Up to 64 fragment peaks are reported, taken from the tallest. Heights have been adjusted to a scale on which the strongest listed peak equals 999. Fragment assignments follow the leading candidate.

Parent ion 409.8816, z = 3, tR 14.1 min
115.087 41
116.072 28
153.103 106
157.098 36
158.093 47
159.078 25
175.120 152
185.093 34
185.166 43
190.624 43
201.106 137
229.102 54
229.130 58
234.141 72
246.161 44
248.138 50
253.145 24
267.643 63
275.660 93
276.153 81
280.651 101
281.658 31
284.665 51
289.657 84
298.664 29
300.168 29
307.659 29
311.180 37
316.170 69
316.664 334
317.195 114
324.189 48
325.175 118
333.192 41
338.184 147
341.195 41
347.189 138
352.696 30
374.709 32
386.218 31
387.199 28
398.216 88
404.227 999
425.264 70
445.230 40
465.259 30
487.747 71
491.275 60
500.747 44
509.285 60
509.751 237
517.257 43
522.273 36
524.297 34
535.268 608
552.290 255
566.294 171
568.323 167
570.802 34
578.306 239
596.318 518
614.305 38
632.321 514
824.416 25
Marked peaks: 175.12: y(1); 317.20: y(3); 404.23: y(4); 535.27: y(5); 632.32: y(6); 316.66: y(6)++; 522.27: y(10)++; 570.80: y(11)++; 185.09: b(2); 341.20: b(3); 398.22: b(4); 248.14: b(5)++; 596.32: b(6); 298.66: b(6)++; 347.19: b(7)++; 824.42: b(8); 158.09: y(1)-NH3; 229.13: y(2)-NH3; 300.17: y(3)-NH3; 386.22: y(4)-H2O; 387.20: y(4)-NH3; 517.26: y(5)-H2O; 614.31: y(6)-H2O; 307.66: y(6)-H2O++; 578.31: b(6)-H2O; 289.66: b(6)-H2O++; 338.18: b(7)-H2O++; 157.10: a(2); 568.32: a(6); 159.08: int SA; 201.11: int PM-CO; 229.10: int PM; 509.29: int PRGPT
Possible identities:
1. SPRGPTPMSAAR, probability 0.99
Modified residues: none | Elemental formula: C50H86N18O16S | Mass error: +3.2 ppm | Backbone bonds with an ion: 10 of 11 | Source protein: Photoreceptor-specific nuclear receptor (NR2E3, Q9Y5X4) | Location: 156-167 | Protein's organism: Homo sapiens | Precursor neutral mass: 1226.623 Da

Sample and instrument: organism=Homo sapiens. The proteins underwent trypsin digestion. MS2 fragmentation method: HCD.